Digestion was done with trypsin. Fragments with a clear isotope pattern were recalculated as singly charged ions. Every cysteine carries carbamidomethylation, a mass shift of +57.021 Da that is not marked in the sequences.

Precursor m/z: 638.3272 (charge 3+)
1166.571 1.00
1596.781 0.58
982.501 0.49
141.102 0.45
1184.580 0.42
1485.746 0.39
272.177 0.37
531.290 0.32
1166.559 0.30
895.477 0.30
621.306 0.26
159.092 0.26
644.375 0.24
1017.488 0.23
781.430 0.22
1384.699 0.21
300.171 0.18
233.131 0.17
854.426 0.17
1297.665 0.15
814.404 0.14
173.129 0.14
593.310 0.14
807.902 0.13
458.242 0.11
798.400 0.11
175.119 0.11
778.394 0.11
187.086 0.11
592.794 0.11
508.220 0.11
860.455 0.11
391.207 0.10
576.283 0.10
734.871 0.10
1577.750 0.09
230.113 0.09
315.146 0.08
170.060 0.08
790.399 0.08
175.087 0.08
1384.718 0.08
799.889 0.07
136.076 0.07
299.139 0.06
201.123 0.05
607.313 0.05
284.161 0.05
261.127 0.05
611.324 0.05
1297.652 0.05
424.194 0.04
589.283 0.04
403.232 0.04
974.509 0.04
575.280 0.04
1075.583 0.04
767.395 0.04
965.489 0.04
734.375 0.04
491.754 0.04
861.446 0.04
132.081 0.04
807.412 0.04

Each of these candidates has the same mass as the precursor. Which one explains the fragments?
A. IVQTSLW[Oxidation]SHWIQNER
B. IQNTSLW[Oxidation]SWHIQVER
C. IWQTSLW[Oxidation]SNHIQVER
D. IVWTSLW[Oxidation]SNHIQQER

C
Series b and y, matched ions: 4 for A, 5 for B, 15 for C and 1 for D.

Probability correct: 90%
Peak annotations:
  159.09 imm W
  173.13 int(SL-28)
  175.12 y(1)
  201.12 int(SL)
  230.11 int(QT)
  272.18 a(2)
  300.17 b(2)
  315.15 int(WQ)
  403.23 y(3)
  491.75 y(8)^2+
  531.29 y(4)
  592.79 y(9)^2+
  644.38 y(5)
  734.38 y(12)-18^2+
  734.87 y(12)-17^2+
  781.43 y(6)
  798.40 y(13)-18^2+
  807.41 y(13)^2+
  895.48 y(7)
  965.49 y(8)-17
  982.50 y(8)
  1166.57 y(9)-18
  1184.58 y(9)
  1297.67 y(10)
  1384.70 y(11)
  1485.75 y(12)
  1596.78 y(13)-17